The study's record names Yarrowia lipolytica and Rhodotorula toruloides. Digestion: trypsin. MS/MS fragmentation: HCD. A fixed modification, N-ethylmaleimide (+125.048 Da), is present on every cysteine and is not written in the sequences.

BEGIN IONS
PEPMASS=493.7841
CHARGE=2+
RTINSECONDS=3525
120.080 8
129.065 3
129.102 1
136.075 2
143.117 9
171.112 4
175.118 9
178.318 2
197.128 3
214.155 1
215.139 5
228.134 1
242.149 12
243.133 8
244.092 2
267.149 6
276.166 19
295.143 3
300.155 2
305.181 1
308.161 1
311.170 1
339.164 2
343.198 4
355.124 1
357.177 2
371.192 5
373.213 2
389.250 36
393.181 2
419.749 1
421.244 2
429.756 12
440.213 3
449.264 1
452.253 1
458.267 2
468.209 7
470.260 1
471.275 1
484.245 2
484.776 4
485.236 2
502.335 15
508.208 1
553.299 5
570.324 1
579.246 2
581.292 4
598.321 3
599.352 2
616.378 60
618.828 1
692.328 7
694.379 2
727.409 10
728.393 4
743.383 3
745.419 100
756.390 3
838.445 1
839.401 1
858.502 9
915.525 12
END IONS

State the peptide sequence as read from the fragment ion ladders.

The neutral mass is 985.554 Da for the 2+ precursor at m/z 493.7841.

y ions in order from the C-terminus, measured from water plus a proton (19.018):
y1 175.118: +156.100 = R
y2 276.166: +101.048 = T
y3 389.250: +113.084 = L/I
y4 502.335: +113.085 = L/I
y5 616.378: +114.043 = N
y6 745.419: +129.041 = E
y7 858.502: +113.083 = L/I
y8 915.525: +57.023 = G
Gap between the last y ion and the whole peptide (MH+): 71.04 = A

Here is the b series, read from the N-terminus and starting from a proton (1.007):
b? 129.065: +128.058 = a gap (could be Q, or A + G, in either order)
b? 242.149: +113.084 = L/I
b? 371.192: +129.043 = E
b? 485.236: +114.044 = N
b? 598.321: +113.085 = L/I
From the final b ion to the full peptide (MH+, water subtracted): 370.23 = a stretch that the mass alone does not identify

The matching sequence is AGIENLLTR, which has a calculated mass of 985.556 Da. Caveat: nothing in these steps tells L from I.

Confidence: 0.99
Marked peaks: 129.07 b2, 143.12 int. GI-CO, 171.11 int. GI, 175.12 y1, 197.13 int. LT-H2O, 214.16 a3, 215.14 int. LT, 228.13 int. NL, 242.15 b3, 243.13 int. IE, 244.09 int. EN, 276.17 y2, 300.16 int. GIE, 339.16 int. IEN-H2O, 343.20 a4, 357.18 int. IEN, 371.19 b4, 373.21 y6(2+), 389.25 y3, 421.24 y7-NH3(2+), 429.76 y7(2+), 449.26 y8-H2O(2+), 458.27 y8(2+), 468.21 b5-NH3, 470.26 int. IENL, 484.78 p-H2O(2+), 485.24 b5, 502.34 y4, 570.32 a6, 581.29 b6-NH3, 598.32 b6, 599.35 y5-NH3, 616.38 y5, 694.38 b7-NH3, 727.41 y6-H2O, 728.39 y6-NH3, 745.42 y6, 858.50 y7, 915.53 y8